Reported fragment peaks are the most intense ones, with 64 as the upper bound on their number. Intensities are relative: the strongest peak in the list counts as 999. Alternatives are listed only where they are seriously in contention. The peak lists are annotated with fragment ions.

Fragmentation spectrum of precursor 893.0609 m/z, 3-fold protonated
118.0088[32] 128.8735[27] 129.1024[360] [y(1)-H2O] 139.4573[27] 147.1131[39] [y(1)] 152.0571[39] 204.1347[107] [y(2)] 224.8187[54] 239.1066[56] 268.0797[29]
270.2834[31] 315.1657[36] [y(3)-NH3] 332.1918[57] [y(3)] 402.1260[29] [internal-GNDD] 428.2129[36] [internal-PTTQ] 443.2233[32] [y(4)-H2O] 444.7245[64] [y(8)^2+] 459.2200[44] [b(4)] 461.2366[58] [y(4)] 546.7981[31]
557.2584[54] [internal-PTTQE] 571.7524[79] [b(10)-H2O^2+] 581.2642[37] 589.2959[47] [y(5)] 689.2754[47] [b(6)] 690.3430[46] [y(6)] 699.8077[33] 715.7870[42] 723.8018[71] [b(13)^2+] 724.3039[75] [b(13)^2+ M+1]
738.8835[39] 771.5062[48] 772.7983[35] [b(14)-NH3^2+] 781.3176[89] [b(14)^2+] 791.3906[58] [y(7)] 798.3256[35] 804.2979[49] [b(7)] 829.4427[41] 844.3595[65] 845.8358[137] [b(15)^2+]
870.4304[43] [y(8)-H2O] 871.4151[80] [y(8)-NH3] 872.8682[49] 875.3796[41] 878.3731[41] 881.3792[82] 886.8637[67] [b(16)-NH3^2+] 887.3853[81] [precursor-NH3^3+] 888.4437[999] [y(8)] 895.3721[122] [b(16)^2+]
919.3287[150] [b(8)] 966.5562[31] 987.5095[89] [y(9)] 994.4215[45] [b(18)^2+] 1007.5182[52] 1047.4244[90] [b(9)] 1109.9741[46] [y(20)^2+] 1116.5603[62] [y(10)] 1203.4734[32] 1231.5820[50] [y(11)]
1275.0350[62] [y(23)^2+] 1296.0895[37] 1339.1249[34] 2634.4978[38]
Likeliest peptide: KSQDDDDDKLGNDDEVPTTQEQGK, 0.99
Elemental formula: C106H169N31O50
Theoretical neutral mass: 2676.1635 Da
Intensity explained: 77%
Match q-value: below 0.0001

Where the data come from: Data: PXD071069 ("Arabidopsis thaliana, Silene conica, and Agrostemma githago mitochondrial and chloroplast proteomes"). Experimental condition: organism: Arabidopsis thaliana; strain: Col-0; material: purified chloroplasts from rosette leaves; time: about 9 weeks after sowing; medium: potting mix, short day (10 h light); extract: PreOmics iST lysis, S-trap tryptic digest. The peptides come from proteins digested with trypsin. Instrument: Q Exactive HF; fragmentation: HCD.